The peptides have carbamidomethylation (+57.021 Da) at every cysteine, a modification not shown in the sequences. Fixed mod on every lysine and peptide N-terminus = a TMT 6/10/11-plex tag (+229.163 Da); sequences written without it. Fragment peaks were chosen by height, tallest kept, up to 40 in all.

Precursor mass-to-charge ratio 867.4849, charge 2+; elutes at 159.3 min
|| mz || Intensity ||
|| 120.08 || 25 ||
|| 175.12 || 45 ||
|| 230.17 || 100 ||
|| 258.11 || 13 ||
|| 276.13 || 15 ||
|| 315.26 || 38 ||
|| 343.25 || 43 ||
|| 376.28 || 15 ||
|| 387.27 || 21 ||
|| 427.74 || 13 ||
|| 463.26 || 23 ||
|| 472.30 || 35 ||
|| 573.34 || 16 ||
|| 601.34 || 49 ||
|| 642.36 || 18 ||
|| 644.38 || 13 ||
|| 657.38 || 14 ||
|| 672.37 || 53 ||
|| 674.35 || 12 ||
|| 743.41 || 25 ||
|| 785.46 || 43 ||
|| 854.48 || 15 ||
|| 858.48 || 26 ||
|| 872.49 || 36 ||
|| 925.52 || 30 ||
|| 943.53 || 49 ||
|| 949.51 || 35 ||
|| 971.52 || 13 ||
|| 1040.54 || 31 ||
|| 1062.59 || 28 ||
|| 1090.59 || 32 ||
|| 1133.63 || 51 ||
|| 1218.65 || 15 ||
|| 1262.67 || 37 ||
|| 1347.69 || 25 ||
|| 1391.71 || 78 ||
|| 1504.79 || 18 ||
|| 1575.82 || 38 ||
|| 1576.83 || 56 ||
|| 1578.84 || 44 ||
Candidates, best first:
1. IEEALSAFQELVR - high
Formula: C75[13C]4H129N18[15N]O24 | Share of listed intensity explained: 75% | Bond coverage: 11 of 12 | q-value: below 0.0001 | Protein match: Aspartate beta-hydroxylase (ASPH, A0ABI7WJA8) | Protein positions: 377-389 | Order taken from the database: L11-V12
Peak identities: immonium F at 120.08, y1 at 175.12, tag ion at 230.17, QE internal at 258.11, FQ internal at 276.13, a1 at 315.26, b1 at 343.25, y3 at 387.27, b2 at 472.30, a3 at 573.34, b3 at 601.34, y5 at 644.38, b4 at 672.37, b5 at 785.46, b6-18 at 854.48, prec-18(2+) at 858.48, b6 at 872.49, b7-18 at 925.52, b7 at 943.53, y8 at 949.51, y9 at 1062.59, b8 at 1090.59, y10 at 1133.63, b9 at 1218.65, y11 at 1262.67, b10 at 1347.69, y12 at 1391.71

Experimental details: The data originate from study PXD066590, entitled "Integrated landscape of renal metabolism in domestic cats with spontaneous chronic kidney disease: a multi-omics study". The sample analysed here came from Felis catus. Recorded for this sample: material: kidney cortex. Proteolysis was carried out with trypsin. MS/MS acquired on Orbitrap Fusion Lumos.